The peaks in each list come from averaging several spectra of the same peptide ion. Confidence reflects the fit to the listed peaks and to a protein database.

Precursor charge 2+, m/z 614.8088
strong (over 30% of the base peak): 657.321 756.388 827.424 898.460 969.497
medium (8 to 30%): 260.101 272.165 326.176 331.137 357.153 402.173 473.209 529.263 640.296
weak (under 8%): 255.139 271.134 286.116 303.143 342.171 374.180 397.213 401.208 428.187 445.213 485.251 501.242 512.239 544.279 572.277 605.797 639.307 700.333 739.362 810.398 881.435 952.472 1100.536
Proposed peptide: AGMAAAVQQEPR - 99%
Elemental formula: C50H85N17O17S
Monoisotopic mass: 1227.6030 Da
Backbone bonds with an ion: 9 of 11
Order not fixed by the main ion series: A1-G2, P11-R12
Interpreted peaks: 255.14 (y2-NH3+) | 260.10 (b3+) | 272.17 (y2+) | 303.14 (a4+) | 331.14 (b4+) | 374.18 (a5+) | 401.21 (y3+) | 402.17 (b5+) | 445.21 (a6+) | 473.21 (b6+) | 485.25 (y9++) | 512.24 (y4-NH3+) | 529.26 (y4+) | 544.28 (a7+) | 572.28 (b7+) | 605.80 (p-H2O++) | 639.31 (y5-H2O+) | 640.30 (y5-NH3+) | 657.32 (y5+) | 700.33 (b8+) | 739.36 (y6-NH3+) | 756.39 (y6+) | 827.42 (y7+) | 881.44 (y8-NH3+) | 898.46 (y8+) | 952.47 (y9-NH3+) | 969.50 (y9+) | 1100.54 (y10+)

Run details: Sample from Zea mays. Acquired with CID fragmentation.